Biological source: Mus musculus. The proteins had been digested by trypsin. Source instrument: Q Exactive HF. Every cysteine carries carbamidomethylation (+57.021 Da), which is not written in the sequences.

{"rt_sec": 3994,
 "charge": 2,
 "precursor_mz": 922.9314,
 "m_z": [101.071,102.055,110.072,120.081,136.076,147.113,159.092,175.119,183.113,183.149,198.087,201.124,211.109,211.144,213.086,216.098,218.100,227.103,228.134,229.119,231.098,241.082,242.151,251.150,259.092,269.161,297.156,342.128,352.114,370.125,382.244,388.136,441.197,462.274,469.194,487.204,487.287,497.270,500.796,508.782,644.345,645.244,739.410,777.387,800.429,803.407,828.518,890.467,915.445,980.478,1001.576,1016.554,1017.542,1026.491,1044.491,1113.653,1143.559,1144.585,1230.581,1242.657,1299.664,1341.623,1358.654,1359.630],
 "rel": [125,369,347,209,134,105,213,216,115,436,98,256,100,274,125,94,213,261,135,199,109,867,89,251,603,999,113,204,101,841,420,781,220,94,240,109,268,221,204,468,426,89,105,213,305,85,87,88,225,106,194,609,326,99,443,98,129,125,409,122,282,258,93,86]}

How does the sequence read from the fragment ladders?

The uncharged mass of the precursor at m/z 922.9314 (2+) is 1843.848 Da.

y-ion series, C-terminus onward, starting at 19.018 (water plus a proton):
y2 269.161: +250.143 = a mass that would fit H + L/I
y3 382.244: +113.083 = L/I
y4 497.270: +115.026 = D
y5 644.345: +147.075 = F
y? 800.429: +156.084 = a mass that would fit R, or G + V
y? 915.445: +115.016 = D
y? 1044.491: +129.046 = E
y? 1143.559: +99.068 = V
y? 1230.581: +87.022 = S
y? 1358.654: +128.073 = Q
Last y -> MH+ (whole peptide): 486.20 = a gap, not read here

In the b series, reading runs from the N-terminus and begins at a proton (1.007):
b2 259.092: +258.085 = a mass that would fit E + E
b3 388.136: +129.044 = E
b4 487.204: +99.068 = V

Result: <258.085>EVQSVED<156.084>FDL<250.143>, incomplete where a mass is shown. Mass does not tell L from I, so L stands for either.

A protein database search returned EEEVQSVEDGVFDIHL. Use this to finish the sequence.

Gap 258.085 -> EE (258.085)
Gap 156.084 -> GV (156.090)
Gap 250.143 -> HL (250.143)
Its calculated mass is 1843.848 Da, and the precursor gives 1843.848.

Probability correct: 0.99
Assignments:
  269.161 y2
  241.082 b2-H2O
  370.125 b3-H2O
  388.136 b3
  259.092 b2
  1044.491 y9
  644.345 y5
  382.244 y3
  1230.581 y11
  102.055 a1
  110.072 imm. H
  800.429 y7
  1341.623 y12-NH3
  201.124 internal EV-CO
  251.150 y2-H2O
  469.194 b4-H2O
  915.445 y8
  497.270 y4
  120.081 imm. F
  229.119 internal EV
  228.134 internal VQ
  1143.559 y10
  101.071 imm. Q
  231.098 a2
  487.204 b4
  211.109 internal EV-H2O
  1026.491 y9-H2O
  198.087 internal QS-H2O
  216.098 internal QS
  1358.654 y12